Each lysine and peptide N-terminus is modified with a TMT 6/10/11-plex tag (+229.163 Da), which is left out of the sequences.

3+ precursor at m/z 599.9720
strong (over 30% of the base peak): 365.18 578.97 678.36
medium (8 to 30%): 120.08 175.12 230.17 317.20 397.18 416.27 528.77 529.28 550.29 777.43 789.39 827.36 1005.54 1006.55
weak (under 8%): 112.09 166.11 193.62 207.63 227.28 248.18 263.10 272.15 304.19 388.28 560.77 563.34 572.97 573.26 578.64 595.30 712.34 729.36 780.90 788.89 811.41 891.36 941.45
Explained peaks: 175.12 [y1 +R], 166.11 [y2++ +R], 397.18 [y6++], 560.77 [y9++ +VLD], 317.20 [b1 +S], 416.27 [b2 +V], 563.34 [b3 +F], 678.36 [b4 +D], 777.43 [b5 +V], 1005.54 [b7 +LD], 729.36 [y6-CH4SO], 365.18 [y6-CH4SO++], 891.36 [y7-NH3], 528.77 [y9-CH4SO++], 388.28 [a2], 578.64 [prec-CH4SO+++], 112.09 [imm. R-NH3], 120.08 [imm. F], 230.17 [cleaved tag], 529.28 [y9-CH4SO++ iso1]
Candidates:
1. SVFDVLDGEEM[Oxidation]RR [99%]
Mods: oxidation on M11 | Molecular formula: C73[13C]4H125N20[15N]O26S | Monoisotopic mass: 1796.8930 Da | Precursor error: +0.7 ppm | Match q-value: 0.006 | Species: Homo sapiens | Measured neutral mass: 1796.894 Da

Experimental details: This sample is of Homo sapiens origin. The enzyme used for digestion was trypsin. Fragmentation by HCD; spectra measured on Orbitrap Exploris 480.